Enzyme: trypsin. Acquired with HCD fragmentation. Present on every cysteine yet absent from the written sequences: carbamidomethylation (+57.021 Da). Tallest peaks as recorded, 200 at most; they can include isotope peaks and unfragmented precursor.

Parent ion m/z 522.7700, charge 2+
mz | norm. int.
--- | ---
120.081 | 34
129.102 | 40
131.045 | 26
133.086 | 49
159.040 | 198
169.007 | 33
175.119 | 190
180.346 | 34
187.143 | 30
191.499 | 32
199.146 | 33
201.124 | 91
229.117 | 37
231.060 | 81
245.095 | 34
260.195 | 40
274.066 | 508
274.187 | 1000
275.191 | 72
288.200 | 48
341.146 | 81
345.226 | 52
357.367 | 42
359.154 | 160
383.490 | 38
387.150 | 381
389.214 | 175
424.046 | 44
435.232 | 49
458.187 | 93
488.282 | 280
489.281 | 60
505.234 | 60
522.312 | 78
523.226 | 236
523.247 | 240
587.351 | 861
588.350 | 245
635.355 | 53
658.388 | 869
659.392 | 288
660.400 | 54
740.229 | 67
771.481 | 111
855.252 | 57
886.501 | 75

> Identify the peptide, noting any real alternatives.
[Carbamyl]-N[Deamidated]DLAVVDVR - near certain

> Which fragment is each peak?
131.045 (a1) | 159.040 (b1) | 175.119 (y1) | 199.146 (int VV) | 201.124 (int DL-CO) | 229.117 (int DL) | 274.066 (b2) | 274.187 (y2) | 275.191 (y2 M+1) | 359.154 (a3) | 387.150 (b3) | 389.214 (y3) | 458.187 (b4) | 488.282 (y4) | 489.281 (y4 M+1) | 587.351 (y5) | 588.350 (y5 M+1) | 658.388 (y6) | 659.392 (y6 M+1) | 660.400 (y6 M+2) | 886.501 (y8)

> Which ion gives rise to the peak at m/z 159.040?
The peak at m/z 159.040 belongs to b1, i.e. the first residue (N), charge 1+.